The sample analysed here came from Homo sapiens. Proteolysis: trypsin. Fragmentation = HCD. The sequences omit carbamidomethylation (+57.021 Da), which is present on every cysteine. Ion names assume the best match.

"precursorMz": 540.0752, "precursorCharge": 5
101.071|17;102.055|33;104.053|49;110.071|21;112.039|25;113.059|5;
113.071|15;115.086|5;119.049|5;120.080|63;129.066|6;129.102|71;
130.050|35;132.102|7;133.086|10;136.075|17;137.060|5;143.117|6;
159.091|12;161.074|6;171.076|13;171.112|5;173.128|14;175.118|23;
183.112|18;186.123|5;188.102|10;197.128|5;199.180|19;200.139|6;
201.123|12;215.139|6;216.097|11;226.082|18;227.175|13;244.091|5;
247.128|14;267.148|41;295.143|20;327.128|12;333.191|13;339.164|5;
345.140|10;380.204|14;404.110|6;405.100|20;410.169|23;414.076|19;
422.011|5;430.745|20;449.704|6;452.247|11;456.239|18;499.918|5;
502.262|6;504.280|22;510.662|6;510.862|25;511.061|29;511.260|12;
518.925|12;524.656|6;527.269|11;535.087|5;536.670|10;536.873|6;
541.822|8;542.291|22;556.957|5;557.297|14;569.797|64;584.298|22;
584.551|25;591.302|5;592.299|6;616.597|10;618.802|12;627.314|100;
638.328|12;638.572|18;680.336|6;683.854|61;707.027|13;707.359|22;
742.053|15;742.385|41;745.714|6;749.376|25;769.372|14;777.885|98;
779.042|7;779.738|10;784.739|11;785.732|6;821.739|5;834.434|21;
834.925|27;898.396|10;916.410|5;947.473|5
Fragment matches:
imm(Q)	101.07
a1	102.06
imm(M)	104.05
imm(H)	110.07
imm(F)	120.08
b1	130.05
imm(Y)	136.08
internal IG-CO	143.12
internal IG	171.11
internal SI-CO	173.13
y1	175.12
internal SI-H2O	183.11
internal II-CO	199.18
internal SI	201.12
a2	216.10
b2-H2O	226.08
internal II	227.18
b2	244.09
b3-H2O	327.13
b3	345.14
y8^3	380.20
y6^2	430.75
b8-H2O^2	449.70
y10^3	456.24
y11^3	499.92
y7^2	504.28
y12^3	518.93
prec-NH3^5	536.67
prec-NH3^5 M+1	536.87
y8^2	569.80
b11-H2O^2	591.30
y9-NH3^2	618.80
y9^2	627.31
y10^2	683.85
y18^3	742.05
y11^2	749.38
y12-NH3^2	769.37
y12^2	777.89
y19^3	784.74
y13^2	834.43
b8-H2O	898.40
b8	916.41
Proposed peptide: [Acetyl]-SNTQAERSIIGMIDMFHKYTRR
ID confidence: 0.99
Mods: acetylation on the N-terminus
Formula: C115H186N36O35S2
Precursor error: +2.7 ppm
Backbone bonds with an ion: 14 of 21
Protein: Protein S100-A7 (S100A7, P31151)
Location: 2-23
Species: Homo sapiens
Neutral mass: 2695.340 Da
Stretches of unproven order: A5-S8, H17-R21